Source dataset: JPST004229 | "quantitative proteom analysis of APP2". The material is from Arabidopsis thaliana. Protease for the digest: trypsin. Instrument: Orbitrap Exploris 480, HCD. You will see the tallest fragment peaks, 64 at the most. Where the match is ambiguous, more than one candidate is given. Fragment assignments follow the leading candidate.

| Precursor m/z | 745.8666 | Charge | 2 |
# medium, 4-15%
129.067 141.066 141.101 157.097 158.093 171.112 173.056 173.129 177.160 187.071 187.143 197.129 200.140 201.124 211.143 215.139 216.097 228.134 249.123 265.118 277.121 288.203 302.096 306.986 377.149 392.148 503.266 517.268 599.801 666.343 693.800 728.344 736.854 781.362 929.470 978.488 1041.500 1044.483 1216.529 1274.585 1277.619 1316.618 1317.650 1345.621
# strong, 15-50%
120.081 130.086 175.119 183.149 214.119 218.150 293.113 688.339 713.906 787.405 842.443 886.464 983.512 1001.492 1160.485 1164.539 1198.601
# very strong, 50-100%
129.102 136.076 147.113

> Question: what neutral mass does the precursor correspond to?
That works out to 1489.719 Da: (m/z − 1.00728) × 2.

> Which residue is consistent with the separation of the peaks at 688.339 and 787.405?
Between the peaks lies a gap of 99.066, matching valine (V), for which the residue mass is 99.068.

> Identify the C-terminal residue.
R, arginine.

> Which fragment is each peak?
175.119,y_1
688.339,y_6
787.405,y_7
1001.492,y_9
1164.539,y_10
1277.619,y_11
214.119,b_3
1316.618,b_13
158.093,y_1-NH3
736.854,parent-H2O²⁺
392.148,internal-IM[Dioxidation]D

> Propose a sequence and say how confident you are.
GGVIM[Dioxidation]DVVNAEQAR
Match confidence: strong